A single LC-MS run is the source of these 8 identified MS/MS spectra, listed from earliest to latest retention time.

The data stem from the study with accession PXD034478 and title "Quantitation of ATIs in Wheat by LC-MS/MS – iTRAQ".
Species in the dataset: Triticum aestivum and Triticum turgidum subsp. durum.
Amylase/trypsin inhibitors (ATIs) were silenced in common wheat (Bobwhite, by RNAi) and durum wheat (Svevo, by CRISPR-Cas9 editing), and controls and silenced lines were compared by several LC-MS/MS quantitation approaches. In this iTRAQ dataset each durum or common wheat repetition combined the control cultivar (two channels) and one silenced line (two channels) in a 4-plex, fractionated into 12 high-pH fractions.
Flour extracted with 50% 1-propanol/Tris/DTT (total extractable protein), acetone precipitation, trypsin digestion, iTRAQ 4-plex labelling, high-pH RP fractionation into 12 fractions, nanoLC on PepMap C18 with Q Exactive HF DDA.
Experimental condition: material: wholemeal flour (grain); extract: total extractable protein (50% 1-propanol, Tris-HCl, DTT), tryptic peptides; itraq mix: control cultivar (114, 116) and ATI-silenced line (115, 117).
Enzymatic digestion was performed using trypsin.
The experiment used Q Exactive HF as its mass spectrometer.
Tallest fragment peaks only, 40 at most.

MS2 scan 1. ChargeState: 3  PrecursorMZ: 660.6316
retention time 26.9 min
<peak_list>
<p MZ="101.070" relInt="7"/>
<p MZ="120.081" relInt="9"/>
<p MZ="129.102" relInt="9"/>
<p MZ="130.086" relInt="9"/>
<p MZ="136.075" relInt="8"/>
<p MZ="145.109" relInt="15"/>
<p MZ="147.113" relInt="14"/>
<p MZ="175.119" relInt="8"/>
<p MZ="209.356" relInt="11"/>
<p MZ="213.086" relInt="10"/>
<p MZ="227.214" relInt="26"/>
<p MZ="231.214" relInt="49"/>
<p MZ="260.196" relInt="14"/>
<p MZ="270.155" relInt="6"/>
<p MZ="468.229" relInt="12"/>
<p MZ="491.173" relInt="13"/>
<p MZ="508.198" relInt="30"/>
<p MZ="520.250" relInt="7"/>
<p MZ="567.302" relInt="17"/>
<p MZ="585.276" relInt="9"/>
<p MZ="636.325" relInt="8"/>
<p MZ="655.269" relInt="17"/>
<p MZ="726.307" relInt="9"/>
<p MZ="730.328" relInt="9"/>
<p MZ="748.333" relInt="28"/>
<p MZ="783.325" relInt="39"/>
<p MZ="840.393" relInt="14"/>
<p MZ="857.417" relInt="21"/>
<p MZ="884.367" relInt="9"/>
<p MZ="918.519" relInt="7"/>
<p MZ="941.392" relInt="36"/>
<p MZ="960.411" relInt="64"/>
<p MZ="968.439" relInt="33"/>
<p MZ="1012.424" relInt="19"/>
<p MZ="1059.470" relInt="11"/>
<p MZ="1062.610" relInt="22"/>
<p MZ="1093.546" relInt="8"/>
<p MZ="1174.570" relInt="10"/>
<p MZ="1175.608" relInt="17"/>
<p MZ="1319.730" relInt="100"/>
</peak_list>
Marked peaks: [(101.070, "imm Q"), (120.081, "imm F"), (145.109, "tag ion"), (175.119, "y1"), (468.229, "b3"), (491.173, "y4-NH3"), (508.198, "y4"), (520.250, "b9++"), (567.302, "b4"), (636.325, "b5-H2O"), (655.269, "y5"), (726.307, "y6"), (748.333, "y15-NH3++"), (783.325, "y7"), (840.393, "b7"), (884.367, "y8"), (941.392, "y9"), (968.439, "b8"), (1012.424, "y10")]
Leading candidate: (+144.10)-EHGVSEGQAGTGAFPSC(+45.99)R - 99%

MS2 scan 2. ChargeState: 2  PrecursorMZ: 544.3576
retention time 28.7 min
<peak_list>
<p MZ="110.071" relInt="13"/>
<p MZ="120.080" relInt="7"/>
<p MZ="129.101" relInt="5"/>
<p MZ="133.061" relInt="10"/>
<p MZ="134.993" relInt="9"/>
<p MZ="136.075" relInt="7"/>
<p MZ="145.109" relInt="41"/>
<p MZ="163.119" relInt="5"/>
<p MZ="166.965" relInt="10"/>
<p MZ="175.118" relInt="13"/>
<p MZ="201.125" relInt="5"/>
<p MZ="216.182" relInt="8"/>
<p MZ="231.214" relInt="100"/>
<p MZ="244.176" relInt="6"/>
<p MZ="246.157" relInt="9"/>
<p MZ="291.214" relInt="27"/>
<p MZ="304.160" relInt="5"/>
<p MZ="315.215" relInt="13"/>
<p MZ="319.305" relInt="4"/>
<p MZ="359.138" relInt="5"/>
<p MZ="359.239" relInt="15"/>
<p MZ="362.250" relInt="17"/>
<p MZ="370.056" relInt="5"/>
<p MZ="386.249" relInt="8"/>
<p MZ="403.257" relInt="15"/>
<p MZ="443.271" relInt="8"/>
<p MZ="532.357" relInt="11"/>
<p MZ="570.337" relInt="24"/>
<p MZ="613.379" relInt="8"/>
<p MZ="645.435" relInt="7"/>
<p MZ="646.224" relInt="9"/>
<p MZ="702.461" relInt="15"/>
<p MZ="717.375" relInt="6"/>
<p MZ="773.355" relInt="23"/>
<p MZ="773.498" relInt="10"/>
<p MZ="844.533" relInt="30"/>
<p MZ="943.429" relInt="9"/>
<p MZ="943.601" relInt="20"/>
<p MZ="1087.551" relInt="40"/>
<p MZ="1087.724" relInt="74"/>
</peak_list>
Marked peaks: [(145.109, "tag ion"), (216.182, "a1"), (244.176, "b1"), (291.214, "y1"), (315.215, "b2"), (362.250, "y2"), (386.249, "b3"), (443.271, "b4"), (532.357, "y4"), (613.379, "b6"), (645.435, "y5"), (702.461, "y6"), (773.498, "y7"), (844.533, "y8")]
Leading candidate: (+144.10)-VAAGLGLAK(+144.10) - 99%

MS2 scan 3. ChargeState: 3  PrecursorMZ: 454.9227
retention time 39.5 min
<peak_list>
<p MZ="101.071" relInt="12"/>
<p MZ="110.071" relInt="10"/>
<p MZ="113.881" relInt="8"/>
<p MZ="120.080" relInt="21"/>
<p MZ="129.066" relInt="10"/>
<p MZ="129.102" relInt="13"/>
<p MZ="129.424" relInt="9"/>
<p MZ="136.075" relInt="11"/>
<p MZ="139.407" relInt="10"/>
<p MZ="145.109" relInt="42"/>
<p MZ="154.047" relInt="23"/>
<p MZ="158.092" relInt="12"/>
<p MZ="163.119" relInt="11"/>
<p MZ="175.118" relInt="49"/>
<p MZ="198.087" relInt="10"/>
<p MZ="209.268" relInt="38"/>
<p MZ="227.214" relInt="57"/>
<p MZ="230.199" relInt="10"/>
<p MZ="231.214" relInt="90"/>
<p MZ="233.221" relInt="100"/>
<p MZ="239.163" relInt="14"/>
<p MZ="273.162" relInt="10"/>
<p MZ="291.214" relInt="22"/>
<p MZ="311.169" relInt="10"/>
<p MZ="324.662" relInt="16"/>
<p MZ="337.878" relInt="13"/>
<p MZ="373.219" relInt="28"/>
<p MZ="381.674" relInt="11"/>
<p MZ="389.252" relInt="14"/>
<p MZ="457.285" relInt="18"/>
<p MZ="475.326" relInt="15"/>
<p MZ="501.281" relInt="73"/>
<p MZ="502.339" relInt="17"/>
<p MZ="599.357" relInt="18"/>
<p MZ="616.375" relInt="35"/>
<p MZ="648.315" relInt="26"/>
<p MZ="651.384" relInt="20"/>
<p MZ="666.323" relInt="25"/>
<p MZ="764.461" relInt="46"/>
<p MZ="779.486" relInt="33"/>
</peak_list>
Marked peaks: [(101.071, "imm Q"), (145.109, "tag ion"), (158.092, "y1-NH3"), (175.118, "y1"), (373.219, "b2"), (389.252, "y3"), (501.281, "b3"), (502.339, "y4"), (599.357, "y5-NH3"), (616.375, "y5"), (648.315, "b4")]
Leading candidate: (+144.10)-DLQM(+15.99)VNLTLR - 99%

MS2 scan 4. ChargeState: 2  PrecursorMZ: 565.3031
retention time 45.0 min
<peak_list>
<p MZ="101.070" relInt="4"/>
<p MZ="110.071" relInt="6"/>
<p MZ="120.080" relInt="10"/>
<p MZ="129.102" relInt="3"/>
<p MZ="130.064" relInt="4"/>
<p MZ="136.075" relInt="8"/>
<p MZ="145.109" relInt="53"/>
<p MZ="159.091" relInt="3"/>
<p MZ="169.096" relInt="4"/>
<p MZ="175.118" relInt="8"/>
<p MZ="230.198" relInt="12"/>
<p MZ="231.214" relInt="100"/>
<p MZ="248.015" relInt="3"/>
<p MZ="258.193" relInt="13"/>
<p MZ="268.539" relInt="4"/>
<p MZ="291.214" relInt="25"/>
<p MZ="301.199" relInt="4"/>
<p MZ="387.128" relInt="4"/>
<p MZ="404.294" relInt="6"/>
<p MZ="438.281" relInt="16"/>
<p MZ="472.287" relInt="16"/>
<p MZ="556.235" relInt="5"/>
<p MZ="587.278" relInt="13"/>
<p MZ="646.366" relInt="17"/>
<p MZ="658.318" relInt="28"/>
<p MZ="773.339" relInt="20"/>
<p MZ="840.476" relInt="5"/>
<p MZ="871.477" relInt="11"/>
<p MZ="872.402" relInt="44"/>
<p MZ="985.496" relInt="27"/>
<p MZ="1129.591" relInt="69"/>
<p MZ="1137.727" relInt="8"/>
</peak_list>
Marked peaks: [(120.080, "imm F"), (145.109, "tag ion"), (230.198, "a1"), (258.193, "b1"), (291.214, "y1"), (438.281, "y2"), (472.287, "b3"), (587.278, "y3"), (658.318, "y4"), (773.339, "y5"), (872.402, "y6"), (1129.591, "parent")]
Leading candidate: (+144.10)-IVDAC(+45.99)FK(+144.10) - 99%

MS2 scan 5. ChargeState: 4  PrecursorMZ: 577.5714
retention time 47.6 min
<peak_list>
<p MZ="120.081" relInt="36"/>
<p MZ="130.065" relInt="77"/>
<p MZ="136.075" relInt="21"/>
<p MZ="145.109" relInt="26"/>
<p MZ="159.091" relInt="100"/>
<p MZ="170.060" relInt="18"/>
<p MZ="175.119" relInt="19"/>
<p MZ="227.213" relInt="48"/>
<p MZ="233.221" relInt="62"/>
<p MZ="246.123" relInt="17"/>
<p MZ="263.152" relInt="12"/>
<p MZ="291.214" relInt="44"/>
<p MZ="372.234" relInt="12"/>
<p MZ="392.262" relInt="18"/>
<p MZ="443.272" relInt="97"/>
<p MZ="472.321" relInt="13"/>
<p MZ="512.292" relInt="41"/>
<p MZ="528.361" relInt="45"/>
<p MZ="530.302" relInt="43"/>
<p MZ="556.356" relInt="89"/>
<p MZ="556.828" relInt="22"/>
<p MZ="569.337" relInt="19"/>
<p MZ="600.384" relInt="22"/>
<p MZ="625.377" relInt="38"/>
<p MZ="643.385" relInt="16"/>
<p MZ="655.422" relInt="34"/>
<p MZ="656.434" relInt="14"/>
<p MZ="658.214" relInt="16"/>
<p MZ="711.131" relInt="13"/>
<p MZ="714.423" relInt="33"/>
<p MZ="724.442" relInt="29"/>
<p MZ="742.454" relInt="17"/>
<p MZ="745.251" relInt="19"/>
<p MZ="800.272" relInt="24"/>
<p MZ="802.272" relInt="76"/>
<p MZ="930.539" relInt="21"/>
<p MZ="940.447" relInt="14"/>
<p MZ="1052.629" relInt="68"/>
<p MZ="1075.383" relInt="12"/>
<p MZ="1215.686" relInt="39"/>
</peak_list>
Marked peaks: [(120.081, "imm F"), (136.075, "imm Y"), (145.109, "tag ion"), (175.119, "y1"), (472.321, "b3"), (569.337, "y5"), (600.384, "b4"), (1052.629, "y8"), (1215.686, "y9")]
Leading candidate: (+144.10)-LTLQFTEDYPNK(+144.10)PPTVR - 90%

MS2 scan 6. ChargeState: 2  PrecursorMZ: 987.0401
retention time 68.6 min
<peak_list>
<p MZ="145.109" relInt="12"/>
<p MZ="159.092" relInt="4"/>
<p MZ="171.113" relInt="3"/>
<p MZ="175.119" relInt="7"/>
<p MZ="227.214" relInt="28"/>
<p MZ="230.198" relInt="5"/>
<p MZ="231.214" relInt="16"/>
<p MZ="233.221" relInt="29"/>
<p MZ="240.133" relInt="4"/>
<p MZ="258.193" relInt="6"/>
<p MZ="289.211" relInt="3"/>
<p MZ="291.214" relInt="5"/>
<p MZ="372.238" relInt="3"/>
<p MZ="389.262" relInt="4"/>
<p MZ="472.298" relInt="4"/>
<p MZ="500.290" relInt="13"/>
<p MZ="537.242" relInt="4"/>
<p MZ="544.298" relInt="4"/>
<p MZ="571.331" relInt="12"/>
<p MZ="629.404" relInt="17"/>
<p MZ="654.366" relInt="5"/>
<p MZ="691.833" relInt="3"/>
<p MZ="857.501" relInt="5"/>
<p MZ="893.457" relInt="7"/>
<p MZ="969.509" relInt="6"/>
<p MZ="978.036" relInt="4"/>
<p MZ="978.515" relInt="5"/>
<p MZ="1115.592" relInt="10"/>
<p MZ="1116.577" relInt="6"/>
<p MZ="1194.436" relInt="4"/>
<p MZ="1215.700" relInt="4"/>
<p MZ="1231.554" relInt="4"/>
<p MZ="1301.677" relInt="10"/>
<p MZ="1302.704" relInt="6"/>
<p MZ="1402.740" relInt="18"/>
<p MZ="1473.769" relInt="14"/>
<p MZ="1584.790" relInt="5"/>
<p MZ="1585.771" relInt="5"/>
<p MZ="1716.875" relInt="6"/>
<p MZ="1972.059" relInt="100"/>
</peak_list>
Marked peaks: [(145.109, "tag ion"), (175.119, "y1"), (230.198, "a1"), (258.193, "b1"), (372.238, "b2"), (472.298, "a3"), (500.290, "b3"), (571.331, "b4"), (629.404, "y5"), (654.366, "b5-H2O"), (857.501, "y7"), (969.509, "b8-H2O"), (978.036, "parent-H2O++"), (978.515, "parent-NH3++"), (1115.592, "y9"), (1116.577, "b9"), (1301.677, "y11"), (1402.740, "y12"), (1473.769, "y13"), (1584.790, "y14-NH3")]
Leading candidate: (+144.10)-LNQATSVEEIDELIVR - 99%

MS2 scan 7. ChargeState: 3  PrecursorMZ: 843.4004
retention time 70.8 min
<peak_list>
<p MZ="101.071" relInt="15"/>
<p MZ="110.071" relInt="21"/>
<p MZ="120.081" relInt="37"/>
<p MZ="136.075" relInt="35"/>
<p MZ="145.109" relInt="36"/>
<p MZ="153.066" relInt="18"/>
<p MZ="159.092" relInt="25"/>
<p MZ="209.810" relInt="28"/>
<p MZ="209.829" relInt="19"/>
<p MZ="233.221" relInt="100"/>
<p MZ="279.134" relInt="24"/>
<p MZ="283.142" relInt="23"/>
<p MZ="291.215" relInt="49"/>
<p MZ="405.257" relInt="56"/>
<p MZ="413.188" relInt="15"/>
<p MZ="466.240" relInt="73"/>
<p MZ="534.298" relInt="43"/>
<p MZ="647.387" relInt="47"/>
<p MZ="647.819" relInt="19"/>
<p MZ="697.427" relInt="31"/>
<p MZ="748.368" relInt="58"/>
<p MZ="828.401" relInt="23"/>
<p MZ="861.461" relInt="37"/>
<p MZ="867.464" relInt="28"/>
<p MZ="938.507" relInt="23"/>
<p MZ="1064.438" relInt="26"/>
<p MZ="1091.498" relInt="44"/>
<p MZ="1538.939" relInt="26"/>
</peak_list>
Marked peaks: [(101.071, "imm Q"), (120.081, "imm F"), (136.075, "imm Y"), (145.109, "tag ion"), (291.215, "y1"), (405.257, "y3"), (466.240, "b3"), (534.298, "y4"), (647.387, "y5"), (748.368, "b6"), (861.461, "b7"), (867.464, "y7"), (938.507, "y8")]
Leading candidate: (+144.10)-SAYPGQITSNMFC(+45.99)AGYLEGGK(+144.10) - 90%

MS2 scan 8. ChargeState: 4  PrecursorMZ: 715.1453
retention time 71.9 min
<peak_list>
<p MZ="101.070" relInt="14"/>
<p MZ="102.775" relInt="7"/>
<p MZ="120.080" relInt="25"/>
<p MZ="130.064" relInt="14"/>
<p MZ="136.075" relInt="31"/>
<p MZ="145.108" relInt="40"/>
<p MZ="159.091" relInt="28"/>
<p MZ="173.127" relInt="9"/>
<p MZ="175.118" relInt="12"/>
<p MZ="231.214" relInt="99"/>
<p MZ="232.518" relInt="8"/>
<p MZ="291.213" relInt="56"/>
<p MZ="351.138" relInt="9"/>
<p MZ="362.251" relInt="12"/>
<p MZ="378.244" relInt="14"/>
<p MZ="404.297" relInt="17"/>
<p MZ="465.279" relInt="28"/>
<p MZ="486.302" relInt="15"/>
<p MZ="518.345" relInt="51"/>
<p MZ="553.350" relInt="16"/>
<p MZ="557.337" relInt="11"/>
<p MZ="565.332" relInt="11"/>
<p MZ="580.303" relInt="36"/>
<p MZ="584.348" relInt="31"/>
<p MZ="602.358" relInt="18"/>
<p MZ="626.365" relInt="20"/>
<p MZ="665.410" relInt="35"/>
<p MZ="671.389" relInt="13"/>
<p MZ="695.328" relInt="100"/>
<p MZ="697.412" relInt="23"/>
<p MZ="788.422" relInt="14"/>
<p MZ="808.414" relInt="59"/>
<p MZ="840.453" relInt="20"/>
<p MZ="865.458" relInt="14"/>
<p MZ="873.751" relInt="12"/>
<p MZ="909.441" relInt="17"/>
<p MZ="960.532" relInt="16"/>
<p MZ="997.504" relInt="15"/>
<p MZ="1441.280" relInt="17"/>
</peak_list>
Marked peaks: [(120.080, "imm F"), (145.108, "tag ion"), (291.213, "y1"), (378.244, "y2"), (465.279, "y3"), (518.345, "b3"), (553.350, "b7++"), (580.303, "y4"), (665.410, "b4"), (695.328, "y5"), (808.414, "y6"), (840.453, "b13++")]
Leading candidate: (+144.10)-LFLFPAK(+144.10)PESSSSLGSLLDDSSK(+144.10) - 90%